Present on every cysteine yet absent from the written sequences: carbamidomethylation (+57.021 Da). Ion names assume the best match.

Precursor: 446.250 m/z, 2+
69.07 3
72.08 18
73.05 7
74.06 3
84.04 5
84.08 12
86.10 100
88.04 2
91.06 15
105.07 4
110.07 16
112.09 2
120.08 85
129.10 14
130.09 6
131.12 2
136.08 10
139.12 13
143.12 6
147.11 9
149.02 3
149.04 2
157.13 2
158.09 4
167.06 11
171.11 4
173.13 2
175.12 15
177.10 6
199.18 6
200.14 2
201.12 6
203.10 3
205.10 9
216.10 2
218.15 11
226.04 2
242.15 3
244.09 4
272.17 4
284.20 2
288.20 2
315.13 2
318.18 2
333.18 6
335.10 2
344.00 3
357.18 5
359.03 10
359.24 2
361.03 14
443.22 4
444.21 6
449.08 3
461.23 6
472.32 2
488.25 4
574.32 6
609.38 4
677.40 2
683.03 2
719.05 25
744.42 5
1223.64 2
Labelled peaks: y1 +K = 147.11, y2 +A = 218.15, y3 +D = 333.18, y4 +Q = 461.23, y5 +I = 574.32, y7 +GL = 744.42, b2 +FG = 205.10, b3 +L = 318.18, y1-18 = 129.10, y1-17 = 130.09, y2-18 = 200.14, y2-17 = 201.12, y4-18 = 443.22, y4-17 = 444.21, a2 = 177.10, internal GL-28 = 143.12, internal GL = 171.11, internal QD-28 = 216.10, internal IQ = 242.15, internal QD = 244.09, internal GLI = 284.20, internal QDA = 315.13, internal IQD = 357.18, imm. Q-17 = 84.04, imm. K-17 = 84.08, imm. L/I = 86.10, imm. D = 88.04, imm. F = 120.08
Leading candidate: FGLIQDAK (prob. 99%)
Elemental formula: C41H66N10O12 | Theoretical neutral mass: 890.4862 Da | Bonds covered: 7 of 7 | Protein's organism: Schistosoma mansoni

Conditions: Sample species: Schistosoma mansoni. Enzyme used for proteolysis: trypsin.